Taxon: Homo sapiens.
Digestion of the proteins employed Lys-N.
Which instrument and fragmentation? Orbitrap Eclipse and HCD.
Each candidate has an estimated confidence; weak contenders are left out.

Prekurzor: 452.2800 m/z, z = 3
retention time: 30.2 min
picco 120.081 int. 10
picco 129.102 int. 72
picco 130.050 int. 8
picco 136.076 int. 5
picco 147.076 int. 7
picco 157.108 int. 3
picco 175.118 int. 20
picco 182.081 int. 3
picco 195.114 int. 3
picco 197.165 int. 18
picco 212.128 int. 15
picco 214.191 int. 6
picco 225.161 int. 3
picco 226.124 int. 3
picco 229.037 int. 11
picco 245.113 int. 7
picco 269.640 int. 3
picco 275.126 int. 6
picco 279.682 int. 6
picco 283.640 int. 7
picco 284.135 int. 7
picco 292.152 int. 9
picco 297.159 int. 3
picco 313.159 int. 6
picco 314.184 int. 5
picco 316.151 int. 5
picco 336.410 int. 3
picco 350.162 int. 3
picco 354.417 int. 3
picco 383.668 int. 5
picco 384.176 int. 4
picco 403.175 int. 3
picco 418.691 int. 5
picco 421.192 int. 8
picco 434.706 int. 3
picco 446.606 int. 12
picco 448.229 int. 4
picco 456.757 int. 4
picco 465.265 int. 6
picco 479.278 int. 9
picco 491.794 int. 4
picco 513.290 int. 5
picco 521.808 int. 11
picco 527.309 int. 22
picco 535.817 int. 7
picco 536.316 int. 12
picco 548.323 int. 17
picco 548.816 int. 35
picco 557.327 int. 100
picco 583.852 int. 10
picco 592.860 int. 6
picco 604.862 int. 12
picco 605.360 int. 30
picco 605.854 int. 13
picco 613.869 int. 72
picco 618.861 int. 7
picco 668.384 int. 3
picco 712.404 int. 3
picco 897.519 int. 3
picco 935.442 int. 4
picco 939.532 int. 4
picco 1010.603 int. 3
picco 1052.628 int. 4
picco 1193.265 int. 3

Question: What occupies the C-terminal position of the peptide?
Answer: Arginine [R].

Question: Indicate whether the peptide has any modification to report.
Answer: No, none to report.

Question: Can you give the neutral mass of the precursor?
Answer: Subtract 1.00728 from the m/z and multiply the result by 3: 1353.818 Da.

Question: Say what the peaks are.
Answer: 175.118 -> y1; 279.682 -> y4^2; 465.265 -> y7^2; 521.808 -> y8^2; 557.327 -> y9^2; 613.869 -> y10^2; 157.108 -> y1-18; 456.757 -> y7-17^2; 513.290 -> y8-17^2; 548.323 -> y9-18^2; 548.816 -> y9-17^2; 604.862 -> y10-18^2; 605.360 -> y10-17^2; 225.161 -> b2-17; 214.191 -> a2; 446.606 -> prec-17^3

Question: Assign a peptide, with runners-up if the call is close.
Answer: {"KIALLEEARRR": 0.99}

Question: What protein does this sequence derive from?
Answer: Ezrin (EZR, P15311), residues 427 to 437.